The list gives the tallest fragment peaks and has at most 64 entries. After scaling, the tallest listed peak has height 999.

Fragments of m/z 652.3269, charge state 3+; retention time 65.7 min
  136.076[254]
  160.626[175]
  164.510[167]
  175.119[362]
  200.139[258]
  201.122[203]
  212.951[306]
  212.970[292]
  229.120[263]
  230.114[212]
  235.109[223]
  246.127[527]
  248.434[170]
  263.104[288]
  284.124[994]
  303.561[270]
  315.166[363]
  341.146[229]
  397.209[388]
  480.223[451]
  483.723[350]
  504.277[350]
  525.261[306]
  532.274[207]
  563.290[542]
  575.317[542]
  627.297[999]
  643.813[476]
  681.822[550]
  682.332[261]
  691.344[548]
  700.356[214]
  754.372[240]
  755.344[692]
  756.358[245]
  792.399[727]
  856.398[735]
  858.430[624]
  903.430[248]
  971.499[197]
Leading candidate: AKDFLPADIQTQFAM[+15.9949]SR
Match probability: 99%
Could also be: none close
Monoisotopic mass: 1953.9618 Da | Explained intensity: 65% | Bond coverage: 9 of 16 | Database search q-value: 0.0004 | From protein: Sorting nexin-8 (SNX8, Q2KHV6) | Species: Bos taurus | Precursor neutral mass: 1953.959 Da | Order taken from the database: A1-K2, F4-L5, P6-D8, I9-Q10, A14-S16
Labelled peaks:
| m/z | ion |
|---|---|
| 175.119 | y1 |
| 200.139 | b2 |
| 201.122 | int. DI-CO |
| 229.120 | int. DI |
| 230.114 | int. QT |
| 235.109 | int. DF-CO |
| 263.104 | int. DF |
| 284.124 | int. PAD |
| 315.166 | b3 |
| 397.209 | int. LPAD |
| 480.223 | y4 |
| 483.723 | y8-H2O++ |
| 504.277 | int. KDFL |
| 563.290 | y5-CH4SO |
| 575.317 | b5 |
| 627.297 | y5 |
| 681.822 | y12-H2O++ |
| 755.344 | y6 |
| 792.399 | y7-CH4SO |
| 856.398 | y7 |
| 858.430 | b8 |

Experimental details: The sample derives from Bos taurus. Conditions of this sample: strain: German Holstein; material: kidney cortex and medulla; medium: total mixed ration, 15% crude protein. Protease used: trypsin. Spectra were acquired on Q Exactive HF.